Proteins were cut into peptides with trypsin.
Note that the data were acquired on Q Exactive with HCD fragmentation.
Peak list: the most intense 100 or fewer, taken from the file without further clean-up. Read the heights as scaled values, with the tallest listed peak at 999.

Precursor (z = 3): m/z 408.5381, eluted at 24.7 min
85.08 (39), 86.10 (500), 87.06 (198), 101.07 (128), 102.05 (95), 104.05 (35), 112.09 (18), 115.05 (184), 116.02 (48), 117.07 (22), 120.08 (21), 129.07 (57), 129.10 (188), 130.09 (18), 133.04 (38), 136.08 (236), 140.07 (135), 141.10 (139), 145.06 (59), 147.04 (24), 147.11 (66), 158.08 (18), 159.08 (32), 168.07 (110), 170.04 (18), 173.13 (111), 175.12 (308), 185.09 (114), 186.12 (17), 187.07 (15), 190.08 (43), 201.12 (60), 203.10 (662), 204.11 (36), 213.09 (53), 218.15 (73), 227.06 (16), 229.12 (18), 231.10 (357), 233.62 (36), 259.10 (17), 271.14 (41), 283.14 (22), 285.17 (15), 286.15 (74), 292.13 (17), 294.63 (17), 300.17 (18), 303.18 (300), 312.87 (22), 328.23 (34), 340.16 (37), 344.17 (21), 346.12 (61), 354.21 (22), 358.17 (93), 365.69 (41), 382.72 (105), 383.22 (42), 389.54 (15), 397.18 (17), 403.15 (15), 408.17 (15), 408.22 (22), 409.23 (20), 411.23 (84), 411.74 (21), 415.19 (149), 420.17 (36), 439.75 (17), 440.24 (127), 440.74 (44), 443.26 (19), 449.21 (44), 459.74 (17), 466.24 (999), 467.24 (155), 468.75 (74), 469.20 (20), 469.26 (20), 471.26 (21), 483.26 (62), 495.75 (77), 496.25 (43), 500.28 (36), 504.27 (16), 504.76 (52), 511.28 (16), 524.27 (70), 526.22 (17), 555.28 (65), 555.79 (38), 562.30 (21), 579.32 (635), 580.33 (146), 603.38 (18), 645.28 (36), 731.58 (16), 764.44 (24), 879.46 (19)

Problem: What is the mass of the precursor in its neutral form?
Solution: Evaluating 3 × (m/z − 1.00728) gives 1222.592 Da.

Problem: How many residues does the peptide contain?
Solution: A total of 9 residues.

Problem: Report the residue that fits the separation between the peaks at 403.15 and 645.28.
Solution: Subtraction gives 242.13, which matches the residue mass of lysine (K) with a diglycine remnant of ubiquitin (242.14).

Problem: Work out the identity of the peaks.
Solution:
- 86.10: immonium L/I
- 101.07: immonium Q
- 102.05: immonium E
- 112.09: immonium R-NH3
- 136.08: immonium Y
- 175.12: y1
- 203.10: a2
- 204.11: a2 isotope
- 213.09: b2-H2O
- 231.10: b2
- 233.62: y3^2+
- 285.17: y2-H2O
- 286.15: y2-NH3
- 292.13: int. YQ
- 300.17: int. GK(gg)
- 303.18: y2
- 346.12: b3
- 403.15: b4
- 411.23: y5^2+
- 411.74: y5^2+ isotope
- 415.19: int. DGK(gg)
- 439.75: y6^2+
- 449.21: y3-NH3
- 466.24: y3
- 467.24: y3 isotope
- 562.30: y4-NH3
- 579.32: y4
- 580.33: y4 isotope
- 645.28: b5

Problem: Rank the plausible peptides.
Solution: TEDGK(gg)IYQR
Reliability: 0.99
Close rivals: nothing close

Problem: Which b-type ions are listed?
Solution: b2, b3, b4 and b5.

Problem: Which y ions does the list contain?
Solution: y1, y2, y3, y4, y5 and y6.

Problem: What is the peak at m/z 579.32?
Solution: mz=579.32; ion=y4; description=the last 4 residues (IYQR), charge 1+

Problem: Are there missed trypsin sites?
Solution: No site was missed.